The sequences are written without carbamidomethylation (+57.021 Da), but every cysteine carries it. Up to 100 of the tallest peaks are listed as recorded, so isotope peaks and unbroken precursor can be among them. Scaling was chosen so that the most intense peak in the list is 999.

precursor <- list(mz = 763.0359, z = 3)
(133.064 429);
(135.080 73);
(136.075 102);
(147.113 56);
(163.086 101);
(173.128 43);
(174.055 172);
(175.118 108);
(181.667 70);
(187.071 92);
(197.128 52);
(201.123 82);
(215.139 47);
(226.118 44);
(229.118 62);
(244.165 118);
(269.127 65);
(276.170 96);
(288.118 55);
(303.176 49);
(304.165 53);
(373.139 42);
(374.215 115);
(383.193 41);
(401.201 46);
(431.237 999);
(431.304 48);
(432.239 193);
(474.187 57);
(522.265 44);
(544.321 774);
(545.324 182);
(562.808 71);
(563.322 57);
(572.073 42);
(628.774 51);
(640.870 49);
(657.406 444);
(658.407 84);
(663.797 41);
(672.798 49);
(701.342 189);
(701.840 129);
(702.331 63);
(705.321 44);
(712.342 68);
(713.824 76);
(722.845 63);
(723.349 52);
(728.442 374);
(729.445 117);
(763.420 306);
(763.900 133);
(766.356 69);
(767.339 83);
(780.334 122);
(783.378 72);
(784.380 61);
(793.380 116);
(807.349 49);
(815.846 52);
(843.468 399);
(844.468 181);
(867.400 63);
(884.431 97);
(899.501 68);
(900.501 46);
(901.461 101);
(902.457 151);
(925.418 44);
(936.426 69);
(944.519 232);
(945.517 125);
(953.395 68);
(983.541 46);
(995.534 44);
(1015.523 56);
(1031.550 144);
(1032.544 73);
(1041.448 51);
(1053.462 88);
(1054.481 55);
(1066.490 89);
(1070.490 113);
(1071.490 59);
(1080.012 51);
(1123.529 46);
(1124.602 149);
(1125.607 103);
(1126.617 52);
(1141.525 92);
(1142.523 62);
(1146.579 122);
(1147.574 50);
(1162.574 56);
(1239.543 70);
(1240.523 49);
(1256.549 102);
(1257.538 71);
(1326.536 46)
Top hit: W[Trp->Kynurenin]LAEHAATGEADSTDALIGAQR
Probability correct: 0.90
Molecular formula: C96H151N29O36
Theoretical neutral mass: 2286.0877 Da
Protein match: Thioredoxin reductase (trxB, P9WHH1)
Location: 314-335
Taxon: Mycobacterium tuberculosis
Observed mass: 2286.086 Da
Order not fixed by the main ion series: W1-L2, A3-A6, G9-E10
Fragment matches:
163.086	a(1)
175.118	y(1)
187.071	int GE
276.170	a(2)
288.118	int TGE
303.176	y(2)
304.165	b(2)
374.215	y(3)
383.193	b(7)-H2O++
401.201	int TDAL
431.237	y(4)
432.239	y(4) M+1
544.321	y(5)
545.324	y(5) M+1
628.774	b(12)++
657.406	y(6)
658.407	y(6) M+1
712.342	b(6)
713.824	b(14)-H2O++
728.442	y(7)
729.445	y(7) M+1
780.334	b(15)++
783.378	b(7)
784.380	b(7) M+1
815.846	b(16)++
843.468	y(8)
844.468	y(8) M+1
884.431	b(8)
944.519	y(9)
945.517	y(9) M+1
1031.550	y(10)
1032.544	y(10) M+1
1070.490	b(10)
1071.490	b(10) M+1
1123.529	b(11)-H2O
1141.525	b(11)
1142.523	b(11) M+1
1146.579	y(11)
1147.574	y(11) M+1
1256.549	b(12)

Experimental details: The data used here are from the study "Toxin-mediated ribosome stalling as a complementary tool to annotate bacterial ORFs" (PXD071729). This one is from Mycobacterium tuberculosis H37Rv. The proteins had been digested by trypsin. Source instrument: Orbitrap Eclipse.